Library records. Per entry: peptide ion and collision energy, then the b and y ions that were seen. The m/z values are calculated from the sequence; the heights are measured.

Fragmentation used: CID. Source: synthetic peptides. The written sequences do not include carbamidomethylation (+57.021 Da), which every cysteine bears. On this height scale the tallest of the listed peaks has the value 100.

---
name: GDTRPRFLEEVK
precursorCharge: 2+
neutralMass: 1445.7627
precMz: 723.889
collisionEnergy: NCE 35
data:
  - [246.181, 1, "y2"]
  - [274.103, 1, "b3"]
  - [342.183, 1, "b6++"]
  - [375.224, 1, "y3"]
  - [430.204, 1, "b4"]
  - [472.259, 1, "b8++"]
  - [504.266, 1, "y4"]
  - [509.290, 1, "y8++"]
  - [527.257, 1, "b5"]
  - [536.780, 2, "b9++"]
  - [587.341, 1, "y9++"]
  - [601.302, 4, "b10++"]
  - [617.350, 1, "y5"]
  - [637.864, 100, "y10++"]
  - [650.836, 2, "b11++"]
  - [683.358, 1, "b6"]
  - [695.378, 6, "y11++"]
  - [764.419, 1, "y6"]
  - [830.427, 1, "b7"]
  - [920.520, 1, "y7"]
  - [943.511, 1, "b8"]
  - [1017.573, 2, "y8"]
  - [1072.553, 1, "b9"]
  - [1173.674, 1, "y9"]
  - [1201.596, 1, "b10"]
  - [1300.664, 1, "b11"]

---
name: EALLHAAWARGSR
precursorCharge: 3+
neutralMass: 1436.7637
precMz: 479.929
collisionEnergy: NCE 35
data:
  - [175.119, 10, "y1"]
  - [201.087, 23, "b2"]
  - [238.140, 3, "y4++"]
  - [262.151, 6, "y2"]
  - [314.171, 23, "b3"]
  - [318.179, 3, "b6++"]
  - [319.172, 12, "y3"]
  - [366.699, 27, "y6++"]
  - [402.217, 20, "y7++"]
  - [427.255, 15, "b4"]
  - [437.736, 49, "y8++"]
  - [475.274, 8, "y4"]
  - [506.265, 100, "y9++"]
  - [546.311, 14, "y5"]
  - [560.307, 10, "b10++"]
  - [562.807, 62, "y10++"]
  - [564.314, 5, "b5"]
  - [588.817, 12, "b11++"]
  - [619.349, 38, "y11++"]
  - [632.333, 7, "b12++"]
  - [635.351, 8, "b6"]
  - [706.388, 1, "b7"]
  - [732.390, 2, "y6"]
  - [803.427, 2, "y7"]
  - [874.464, 1, "y8"]
  - [892.468, 1, "b8"]
  - [963.505, 1, "b9"]
  - [1011.523, 1, "y9"]

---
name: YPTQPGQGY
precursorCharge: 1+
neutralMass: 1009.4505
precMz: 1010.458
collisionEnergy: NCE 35
data:
  - [362.171, 1, "b3"]
  - [367.161, 2, "y3"]
  - [424.183, 1, "y4"]
  - [490.230, 15, "b4"]
  - [521.235, 100, "y5"]
  - [587.282, 1, "b5"]
  - [644.304, 3, "b6"]
  - [649.294, 4, "y6"]
  - [750.342, 2, "y7"]
  - [772.362, 19, "b7"]
  - [829.384, 11, "b8"]
  - [847.394, 9, "y8"]

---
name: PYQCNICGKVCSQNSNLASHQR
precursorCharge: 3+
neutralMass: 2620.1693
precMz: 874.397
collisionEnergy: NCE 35
data:
  - [261.123, 6, "b2"]
  - [264.138, 1, "y4++"]
  - [303.178, 10, "y2"]
  - [356.198, 3, "y6++"]
  - [389.182, 23, "b3"]
  - [413.220, 1, "y7++"]
  - [440.236, 17, "y3"]
  - [456.736, 4, "y8++"]
  - [513.757, 5, "y9++"]
  - [527.268, 48, "y4"]
  - [549.213, 15, "b4"]
  - [561.247, 3, "b9++"]
  - [577.787, 6, "y10++"]
  - [598.306, 50, "y5"]
  - [610.781, 8, "b10++"]
  - [621.303, 9, "y11++"]
  - [663.255, 15, "b5"]
  - [690.797, 5, "b11++"]
  - [701.318, 32, "y12++"]
  - [711.390, 32, "y6"]
  - [734.312, 7, "b12++"]
  - [750.852, 27, "y13++"]
  - [776.340, 44, "b6"]
  - [798.342, 6, "b13++"]
  - [814.900, 19, "y14++"]
  - [825.433, 32, "y7"]
  - [843.410, 97, "y15++"]
  - [855.363, 19, "b14++"]
  - [898.879, 6, "b15++"]
  - [912.465, 31, "y8"]
  - [923.426, 85, "y16++"]
  - [936.370, 12, "b7"]
  - [955.901, 9, "b16++"]
  - [979.968, 31, "y17++"]
  - [993.392, 6, "b8"]
  - [1012.443, 17, "b17++"]
  - [1026.508, 40, "y9"]
  - [1036.989, 42, "y18++"]
  - [1047.961, 2, "b18++"]
  - [1091.477, 4, "b19++"]
  - [1117.005, 100, "y19++"]
  - [1121.487, 14, "b9"]
  - [1154.566, 15, "y10"]
  - [1160.007, 18, "b20++"]
  - [1181.034, 49, "y20++"]
  - [1220.555, 16, "b10"]
  - [1224.036, 12, "b21++"]
  - [1241.598, 13, "y11"]
  - [1262.566, 15, "y21++"]
  - [1380.586, 4, "b11"]
  - [1401.629, 19, "y12"]
  - [1467.618, 2, "b12"]
  - [1500.697, 8, "y13"]
  - [1595.676, 1, "b13"]
  - [1796.751, 1, "b15"]
  - [1845.844, 1, "y16"]

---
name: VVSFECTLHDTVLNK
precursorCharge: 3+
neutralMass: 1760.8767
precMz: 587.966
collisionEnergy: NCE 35
data:
  - [199.144, 4, "b2"]
  - [237.158, 1, "y4++"]
  - [261.156, 1, "y2"]
  - [286.176, 1, "b3"]
  - [345.195, 1, "y6++"]
  - [374.240, 1, "y3"]
  - [413.725, 1, "y7++"]
  - [433.245, 1, "b4"]
  - [470.267, 1, "y8++"]
  - [473.308, 1, "y4"]
  - [520.790, 1, "y9++"]
  - [537.258, 1, "b9++"]
  - [562.287, 1, "b5"]
  - [574.356, 1, "y5"]
  - [600.806, 1, "y10++"]
  - [645.295, 1, "b11++"]
  - [665.327, 3, "y11++"]
  - [689.383, 1, "y6"]
  - [694.829, 1, "b12++"]
  - [722.318, 1, "b6"]
  - [738.861, 5, "y12++"]
  - [751.371, 1, "b13++"]
  - [782.377, 100, "y13++"]
  - [823.365, 1, "b7"]
  - [826.442, 1, "y7"]
  - [831.911, 4, "y14++"]
  - [936.450, 1, "b8"]
  - [939.526, 1, "y8"]
  - [1040.573, 1, "y9"]
  - [1200.604, 1, "y10"]

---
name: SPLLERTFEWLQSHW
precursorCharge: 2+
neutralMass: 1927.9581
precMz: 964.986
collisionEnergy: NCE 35
data:
  - [298.176, 2, "b3"]
  - [342.156, 17, "y2"]
  - [399.229, 1, "b7++"]
  - [411.260, 6, "b4"]
  - [429.188, 20, "y3"]
  - [472.764, 1, "b8++"]
  - [493.230, 1, "y7++"]
  - [537.285, 1, "b9++"]
  - [540.303, 14, "b5"]
  - [557.247, 11, "y4"]
  - [617.288, 2, "y9++"]
  - [630.325, 5, "b10++"]
  - [670.331, 28, "y5"]
  - [686.867, 11, "b11++"]
  - [695.339, 7, "y10++"]
  - [696.404, 11, "b6"]
  - [750.896, 11, "b12++"]
  - [759.860, 4, "y11++"]
  - [794.412, 6, "b13++"]
  - [797.452, 13, "b7"]
  - [816.402, 7, "y12++"]
  - [856.410, 48, "y6"]
  - [862.941, 100, "b14++"]
  - [872.944, 32, "y13++"]
  - [921.470, 5, "y14++"]
  - [944.520, 21, "b8"]
  - [985.453, 9, "y7"]
  - [1073.563, 77, "b9"]
  - [1132.521, 7, "y8"]
  - [1233.569, 9, "y9"]
  - [1259.642, 53, "b10"]
  - [1372.726, 63, "b11"]
  - [1389.670, 9, "y10"]
  - [1500.785, 70, "b12"]
  - [1518.712, 7, "y11"]
  - [1587.817, 48, "b13"]
  - [1631.797, 3, "y12"]
  - [1724.875, 2, "b14"]
  - [1744.881, 1, "y13"]

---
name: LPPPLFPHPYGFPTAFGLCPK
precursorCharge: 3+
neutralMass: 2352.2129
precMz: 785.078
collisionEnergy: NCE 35
data:
  - [244.166, 1, "y2"]
  - [259.144, 1, "y4++"]
  - [287.655, 1, "y5++"]
  - [308.197, 1, "b3"]
  - [361.189, 1, "y6++"]
  - [404.196, 1, "y3"]
  - [405.250, 1, "b4"]
  - [447.231, 1, "y8++"]
  - [450.261, 1, "b8++"]
  - [495.758, 4, "y9++"]
  - [569.292, 1, "y10++"]
  - [574.302, 1, "y5"]
  - [580.319, 1, "b10++"]
  - [597.802, 1, "y11++"]
  - [608.829, 1, "b11++"]
  - [665.402, 1, "b6"]
  - [679.334, 1, "y12++"]
  - [682.364, 4, "b12++"]
  - [721.370, 3, "y6"]
  - [727.860, 9, "y13++"]
  - [762.455, 4, "b7"]
  - [792.407, 1, "y7"]
  - [796.390, 1, "y14++"]
  - [816.932, 1, "b15++"]
  - [844.916, 2, "y15++"]
  - [890.466, 1, "b16++"]
  - [893.455, 1, "y8"]
  - [899.514, 3, "b8"]
  - [918.977, 1, "b17++"]
  - [974.993, 1, "y17++"]
  - [975.519, 1, "b18++"]
  - [990.508, 5, "y9"]
  - [996.567, 1, "b9"]
  - [1023.519, 5, "y18++"]
  - [1055.535, 2, "b19++"]
  - [1072.045, 100, "y19++"]
  - [1104.061, 1, "b20++"]
  - [1120.572, 1, "y20++"]
  - [1137.576, 1, "y10"]
  - [1159.630, 1, "b10"]
  - [1194.598, 1, "y11"]
  - [1216.651, 1, "b11"]
  - [1357.661, 1, "y12"]
  - [1363.720, 1, "b12"]
  - [1454.714, 1, "y13"]
  - [1688.825, 1, "y15"]